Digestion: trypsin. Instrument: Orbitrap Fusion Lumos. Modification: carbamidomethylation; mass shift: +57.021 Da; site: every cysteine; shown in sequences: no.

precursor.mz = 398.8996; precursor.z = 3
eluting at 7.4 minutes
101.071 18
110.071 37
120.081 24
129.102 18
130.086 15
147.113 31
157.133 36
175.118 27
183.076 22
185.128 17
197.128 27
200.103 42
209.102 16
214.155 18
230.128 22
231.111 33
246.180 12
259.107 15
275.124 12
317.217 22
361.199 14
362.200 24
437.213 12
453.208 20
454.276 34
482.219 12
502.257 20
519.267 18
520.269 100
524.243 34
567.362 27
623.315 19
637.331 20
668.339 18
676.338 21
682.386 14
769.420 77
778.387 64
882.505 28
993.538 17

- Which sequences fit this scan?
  {"IAQLSDIHAVK": "99%"}

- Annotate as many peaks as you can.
  imm Q 101.071
imm H 110.071
y1-18 129.102
y1-17 130.086
y1 147.113
a2 157.133
b2 185.128
y2 246.180
y3 317.217
internal DIHA 437.213
internal SDIH 453.208
y4 454.276
y5 567.362
y6 682.386
y7 769.420
y8 882.505
y9-17 993.538

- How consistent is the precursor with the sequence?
  The expected m/z is 398.8996, making the error +0.1 ppm.

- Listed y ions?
  y1, y2, y3, y4, y5, y6, y7 and y8.